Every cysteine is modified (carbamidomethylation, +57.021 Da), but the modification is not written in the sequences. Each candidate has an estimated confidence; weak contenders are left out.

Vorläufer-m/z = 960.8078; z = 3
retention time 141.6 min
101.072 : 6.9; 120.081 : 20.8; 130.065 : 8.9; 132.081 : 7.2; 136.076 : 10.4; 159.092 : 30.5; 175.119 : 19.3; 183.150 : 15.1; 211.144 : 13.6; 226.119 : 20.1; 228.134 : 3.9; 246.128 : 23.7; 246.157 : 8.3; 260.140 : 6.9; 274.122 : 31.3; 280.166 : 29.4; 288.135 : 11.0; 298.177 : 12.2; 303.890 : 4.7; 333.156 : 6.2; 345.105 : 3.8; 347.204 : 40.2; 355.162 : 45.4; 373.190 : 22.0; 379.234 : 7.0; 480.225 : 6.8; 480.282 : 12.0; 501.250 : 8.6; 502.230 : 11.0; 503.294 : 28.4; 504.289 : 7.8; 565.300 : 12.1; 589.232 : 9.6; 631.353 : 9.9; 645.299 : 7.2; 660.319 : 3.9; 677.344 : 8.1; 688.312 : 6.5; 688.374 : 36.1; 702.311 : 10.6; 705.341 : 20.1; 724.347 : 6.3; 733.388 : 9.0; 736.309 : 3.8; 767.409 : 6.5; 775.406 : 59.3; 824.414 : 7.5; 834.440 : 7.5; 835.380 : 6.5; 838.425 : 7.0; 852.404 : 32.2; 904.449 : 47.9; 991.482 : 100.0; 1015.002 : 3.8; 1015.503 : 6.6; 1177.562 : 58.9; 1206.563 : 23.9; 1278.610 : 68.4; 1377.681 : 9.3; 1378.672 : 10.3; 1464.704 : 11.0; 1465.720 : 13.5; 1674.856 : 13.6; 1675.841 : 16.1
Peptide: CLVQGFFPQEPLSVTWSESGQGVTAR
Probability correct: 0.99
Modified residues: only the fixed ones
Elemental formula: C128H194N34O40S
Calculated monoisotopic mass: 2879.3912 Da
Bond coverage: 19 of 25
Source protein: Immunoglobulin heavy constant alpha 1 (IGHA1, P01876)
Residues: 26-51
Order not shown by the fragments: C1-L2, G5-F6, P8-E10, P11-L12, G22-V23
Ion assignments: 175.119 y1; 246.157 y2; 347.204 y3; 503.294 y5; 631.353 y6; 688.374 y7; 775.406 y8; 904.449 y9; 991.482 y10; 1177.562 y11; 1278.610 y12; 1377.681 y13; 1464.704 y14; 1674.856 y16; 1015.002 y19(2+); 274.122 b2; 373.190 b3; 501.250 b4; 705.341 b6; 852.404 b7; 1206.563 b10; 724.347 y14-17(2+); 688.312 b6-17; 835.380 b7-17; 246.128 a2; 677.344 a6; 824.414 a7; 183.150 internal PL-28; 211.144 internal PL; 226.119 internal PQ; 228.134 internal VQ; 260.140 internal TW-28; 280.166 internal PLS-18; 288.135 internal TW; 298.177 internal PLS; 333.156 internal QGF; 355.162 internal PQE; 480.225 internal QGFF; 502.230 internal FPQE; 565.300 internal PQEPL; 101.072 imm. Q; 120.081 imm. F; 159.092 imm. W; 1015.503 y19(2+) 13C; 1378.672 y13 13C; 1465.720 y14 13C

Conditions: The sample was prepared from Homo sapiens. The sample: material: stimulated saliva; extract: LysC and trypsin digest; method: nano-LC C18 reversed phase, Q Exactive HF, top12 DDA HCD. The data were collected using HCD fragmentation.